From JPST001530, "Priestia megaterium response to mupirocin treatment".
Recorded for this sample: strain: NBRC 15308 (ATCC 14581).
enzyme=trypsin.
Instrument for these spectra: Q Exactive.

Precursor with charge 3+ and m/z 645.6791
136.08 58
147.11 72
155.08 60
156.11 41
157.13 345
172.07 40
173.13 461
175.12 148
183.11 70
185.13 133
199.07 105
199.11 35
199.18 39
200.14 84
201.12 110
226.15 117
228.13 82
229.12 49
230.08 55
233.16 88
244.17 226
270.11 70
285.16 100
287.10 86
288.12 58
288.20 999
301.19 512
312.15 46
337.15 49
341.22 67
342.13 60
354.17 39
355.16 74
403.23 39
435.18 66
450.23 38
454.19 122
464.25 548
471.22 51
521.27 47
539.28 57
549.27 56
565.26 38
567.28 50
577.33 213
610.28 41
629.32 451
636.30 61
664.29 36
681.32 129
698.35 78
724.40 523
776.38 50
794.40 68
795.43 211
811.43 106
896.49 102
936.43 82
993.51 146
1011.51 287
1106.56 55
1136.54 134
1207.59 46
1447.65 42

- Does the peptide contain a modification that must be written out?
  The answer is no.

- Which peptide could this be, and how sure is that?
  ALDNGINLLDTAFIYGPK
Confidence: near certain, 99%

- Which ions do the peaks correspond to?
  464.25 y4, 724.40 y6, 301.19 y3, 157.13 a2, 1011.51 y9, 244.17 y2, 577.33 y5, 795.43 y7, 993.51 y9-H2O, 185.13 b2, 681.32 b7-NH3, 454.19 b5-NH3, 226.15 y2-H2O, 201.12 int LD-CO, 811.43 b8, 896.49 y8, 285.16 int NGI, 287.10 int DNG, 200.14 int IN-CO, 228.13 int IN, 698.35 b7, 147.11 y1, 270.11 int DTA-H2O, 794.40 b8-NH3, 341.22 int INL, 435.18 int DTAF, 155.08 int GP, 136.08 Imm-Y, 288.12 int DTA, 230.08 int DN, 471.22 b5, 567.28 b6-NH3, 229.12 int LD, 172.07 int NG

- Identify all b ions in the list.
  b2, b5, b7 and b8.

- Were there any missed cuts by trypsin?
  There are none.

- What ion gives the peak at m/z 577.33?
  The peak at m/z 577.33 comes from y5, that is, the last 5 residues (IYGPK), charge 1+.

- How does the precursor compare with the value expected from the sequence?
  Against the calculated m/z of 645.6789, the error is +0.3 ppm.